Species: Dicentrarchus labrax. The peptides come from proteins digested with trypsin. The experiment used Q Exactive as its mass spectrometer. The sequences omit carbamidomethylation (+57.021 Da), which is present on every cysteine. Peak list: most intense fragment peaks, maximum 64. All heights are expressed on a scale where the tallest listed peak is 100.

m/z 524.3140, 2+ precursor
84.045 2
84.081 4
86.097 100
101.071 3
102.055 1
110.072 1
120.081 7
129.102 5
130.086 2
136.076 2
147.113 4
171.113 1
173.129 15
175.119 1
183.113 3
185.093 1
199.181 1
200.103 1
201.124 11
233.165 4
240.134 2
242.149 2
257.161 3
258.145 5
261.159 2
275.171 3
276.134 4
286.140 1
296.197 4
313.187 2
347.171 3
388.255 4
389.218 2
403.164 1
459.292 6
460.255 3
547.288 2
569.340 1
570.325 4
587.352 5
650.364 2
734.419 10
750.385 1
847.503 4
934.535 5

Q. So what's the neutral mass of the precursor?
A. In daltons, 1046.613, from (m/z − 1.00728) × 2.

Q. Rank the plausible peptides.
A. ISLFQALQK [99%]

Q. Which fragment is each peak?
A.
- imm. Q-NH3, 84.045
- imm. K-NH3, 84.081
- imm. L/I, 86.097
- imm. Q, 101.071
- imm. F, 120.081
- y1-H2O, 129.102
- y1-NH3, 130.086
- y1, 147.113
- a2, 173.129
- b2-H2O, 183.113
- internal QA, 200.103
- b2, 201.124
- internal LF-CO, 233.165
- internal LQ, 242.149
- y2-H2O, 257.161
- y2-NH3, 258.145
- internal LF, 261.159
- y2, 275.171
- internal FQ, 276.134
- b3-H2O, 296.197
- internal QAL, 313.187
- internal FQA, 347.171
- y3, 388.255
- internal LFQ, 389.218
- y4, 459.292
- internal LFQA, 460.255
- y5-NH3, 570.325
- y5, 587.352
- y6, 734.419
- y7, 847.503
- y8, 934.535